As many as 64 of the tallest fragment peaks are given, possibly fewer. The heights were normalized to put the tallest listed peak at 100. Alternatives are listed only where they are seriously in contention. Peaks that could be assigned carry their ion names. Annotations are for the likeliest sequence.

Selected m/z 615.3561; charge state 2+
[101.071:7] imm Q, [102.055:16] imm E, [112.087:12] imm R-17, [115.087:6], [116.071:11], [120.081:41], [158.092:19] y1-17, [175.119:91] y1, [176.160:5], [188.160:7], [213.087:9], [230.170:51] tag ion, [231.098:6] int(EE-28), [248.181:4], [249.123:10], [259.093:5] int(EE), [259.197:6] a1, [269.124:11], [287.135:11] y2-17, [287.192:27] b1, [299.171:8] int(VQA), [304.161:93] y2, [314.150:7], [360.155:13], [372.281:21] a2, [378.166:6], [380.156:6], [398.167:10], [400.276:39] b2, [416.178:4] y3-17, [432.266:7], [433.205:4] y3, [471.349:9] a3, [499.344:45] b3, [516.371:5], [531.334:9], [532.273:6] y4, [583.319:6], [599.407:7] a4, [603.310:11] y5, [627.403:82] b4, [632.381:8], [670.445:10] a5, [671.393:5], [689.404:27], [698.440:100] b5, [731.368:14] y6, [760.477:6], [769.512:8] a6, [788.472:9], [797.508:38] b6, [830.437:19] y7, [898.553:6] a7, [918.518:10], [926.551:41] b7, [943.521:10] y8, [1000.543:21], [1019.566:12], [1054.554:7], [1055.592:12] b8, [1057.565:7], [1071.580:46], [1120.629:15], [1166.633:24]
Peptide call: (+229.16)-GLVQAVEER
Match probability: 99%
Elemental formula: C50[13C]4H93N14[15N]O17 | Calculated monoisotopic mass: 1228.6978 Da | Precursor mass error: -0.2 ppm | Matched intensity: 70% | Backbone bonds with an ion: 8 of 8 | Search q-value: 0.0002 | Neutral mass: 1228.698 Da | Residues the ladder does not order: none

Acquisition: The sample analysed here came from Staphylococcus aureus. Sample details: tmt mix: ticagrelor doses and temperatures (2D thermal proteome profiling). The peptides result from digestion with trypsin. Instrument of acquisition: Q Exactive.